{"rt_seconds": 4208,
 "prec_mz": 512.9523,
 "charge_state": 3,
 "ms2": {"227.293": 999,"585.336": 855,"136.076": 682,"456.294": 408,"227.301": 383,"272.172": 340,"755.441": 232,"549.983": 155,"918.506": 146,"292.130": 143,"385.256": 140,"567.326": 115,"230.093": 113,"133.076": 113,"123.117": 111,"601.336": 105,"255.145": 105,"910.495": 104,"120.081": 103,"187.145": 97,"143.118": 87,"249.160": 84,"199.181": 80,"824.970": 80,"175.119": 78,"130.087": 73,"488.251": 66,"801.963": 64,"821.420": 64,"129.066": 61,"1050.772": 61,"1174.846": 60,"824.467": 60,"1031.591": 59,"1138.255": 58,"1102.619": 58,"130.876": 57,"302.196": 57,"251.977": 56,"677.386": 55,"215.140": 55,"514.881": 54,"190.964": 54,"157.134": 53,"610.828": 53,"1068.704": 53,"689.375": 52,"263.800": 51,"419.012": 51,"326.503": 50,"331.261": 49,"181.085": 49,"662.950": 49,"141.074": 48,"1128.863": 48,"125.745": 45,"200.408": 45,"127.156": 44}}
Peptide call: AGYLTLYGIEALPR (prob. 99%)
Elemental formula: C72H113N17O20
Theoretical neutral mass: 1535.8348 Da
Precursor mass error: +0.2 ppm
Share of listed intensity explained: 49%
Cleavages seen: 10 of 13
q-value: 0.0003
Organism: Homo sapiens
Neutral mass: 1535.835 Da
Order taken from the database: A1-G2, L4-T5, G8-I9
Peak labels: 129.066: b2; 136.076: imm Y; 175.119: y1; 187.145: LT-CO internal; 215.140: LT internal; 255.145: y2-NH3; 272.172: y2; 292.130: b3; 385.256: y3; 456.294: y4; 488.251: b5-H2O; 567.326: y5-H2O; 585.336: y5; 601.336: b6-H2O; 755.441: y7; 821.420: b8-H2O; 918.506: y8; 1031.591: y9

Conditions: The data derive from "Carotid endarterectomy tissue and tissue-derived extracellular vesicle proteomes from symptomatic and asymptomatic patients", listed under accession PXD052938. The sample originates from Homo sapiens. Digestion enzyme: trypsin. Measured on Orbitrap Exploris 480 (HCD).